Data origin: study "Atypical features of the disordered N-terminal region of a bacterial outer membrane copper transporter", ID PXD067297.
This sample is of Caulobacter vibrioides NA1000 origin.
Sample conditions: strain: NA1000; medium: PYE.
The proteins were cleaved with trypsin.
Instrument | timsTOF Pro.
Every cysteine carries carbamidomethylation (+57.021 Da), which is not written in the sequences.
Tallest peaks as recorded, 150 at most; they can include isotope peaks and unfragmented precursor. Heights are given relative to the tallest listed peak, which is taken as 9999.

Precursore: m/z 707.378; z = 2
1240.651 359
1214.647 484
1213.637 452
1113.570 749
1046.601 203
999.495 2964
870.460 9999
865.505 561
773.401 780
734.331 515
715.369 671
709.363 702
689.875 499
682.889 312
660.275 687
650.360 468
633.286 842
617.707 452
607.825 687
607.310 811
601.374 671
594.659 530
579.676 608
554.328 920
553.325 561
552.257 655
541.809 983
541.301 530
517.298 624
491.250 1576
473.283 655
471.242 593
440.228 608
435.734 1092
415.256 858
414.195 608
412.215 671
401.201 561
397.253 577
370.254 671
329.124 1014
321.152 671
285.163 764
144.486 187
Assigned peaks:
- 397.253: b4-H2O
- 415.256: b4
- 435.734: y7++
- 440.228: y3
- 491.250: y8-H2O++
- 553.325: y4
- 607.310: y10++
- 773.401: y6
- 870.460: y7
- 999.495: y8
- 1213.637: y10
- 1214.647: y10 iso1
Proposed peptides:
- TVTLEPGYLHQR (secure, 99%)
Molecular formula: C63H100N18O19
Monoisotopic mass: 1412.7412 Da
Bonds covered: 6 of 11
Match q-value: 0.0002
Source protein: DUF2490 domain-containing protein (CCNA_01347, A0A0H3C723)
Protein's organism: Caulobacter vibrioides
Residues whose order the peaks leave open: T1-V2, T3-L4, G7-Y8, H10-R12